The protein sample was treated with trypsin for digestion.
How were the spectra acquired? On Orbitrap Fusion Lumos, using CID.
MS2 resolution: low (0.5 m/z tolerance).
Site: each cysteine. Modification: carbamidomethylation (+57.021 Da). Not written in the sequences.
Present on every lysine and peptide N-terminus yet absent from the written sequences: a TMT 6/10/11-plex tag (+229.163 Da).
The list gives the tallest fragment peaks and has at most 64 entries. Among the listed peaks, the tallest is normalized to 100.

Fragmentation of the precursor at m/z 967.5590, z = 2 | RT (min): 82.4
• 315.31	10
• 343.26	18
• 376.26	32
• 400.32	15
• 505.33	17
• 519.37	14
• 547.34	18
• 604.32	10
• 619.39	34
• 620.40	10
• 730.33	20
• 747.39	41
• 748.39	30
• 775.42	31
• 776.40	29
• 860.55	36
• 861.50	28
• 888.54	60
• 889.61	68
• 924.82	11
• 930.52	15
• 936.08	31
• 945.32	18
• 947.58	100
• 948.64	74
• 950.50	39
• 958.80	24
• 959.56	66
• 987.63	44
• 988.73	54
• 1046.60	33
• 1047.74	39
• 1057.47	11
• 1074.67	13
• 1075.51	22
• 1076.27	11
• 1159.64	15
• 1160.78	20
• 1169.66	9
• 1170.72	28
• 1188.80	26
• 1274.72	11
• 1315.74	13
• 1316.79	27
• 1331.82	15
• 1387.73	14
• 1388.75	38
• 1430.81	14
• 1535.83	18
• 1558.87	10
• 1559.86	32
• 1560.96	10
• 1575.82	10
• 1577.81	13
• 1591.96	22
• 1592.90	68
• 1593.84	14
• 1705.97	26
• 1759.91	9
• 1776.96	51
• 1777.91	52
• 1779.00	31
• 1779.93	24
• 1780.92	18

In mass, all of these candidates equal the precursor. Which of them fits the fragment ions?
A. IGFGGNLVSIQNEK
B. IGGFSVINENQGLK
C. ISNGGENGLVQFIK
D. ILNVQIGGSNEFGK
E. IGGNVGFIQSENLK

A; IGFGGNLVSIQNEK.

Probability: 0.99
What each peak is: 376.26 is y1, 505.33 is y2, 619.39 is y3, 747.39 is y4, 860.55 is y5, 947.58 is y6, 1046.60 is y7, 1159.64 is y8, 1387.73 is y11, 1591.96 is y13, 343.26 is b1, 400.32 is b2, 547.34 is b3, 604.32 is b4, 775.42 is b6, 888.54 is b7, 987.63 is b8, 1074.67 is b9, 1315.74 is b11, 1558.87 is b13, 730.33 is y4-NH3, 930.52 is y6-NH3, 1169.66 is b10-H2O, 1170.72 is b10-NH3, 315.31 is a1, 519.37 is a3, 958.80 is p-H2O^2, 620.40 is y3 M+1, 948.64 is y6 M+1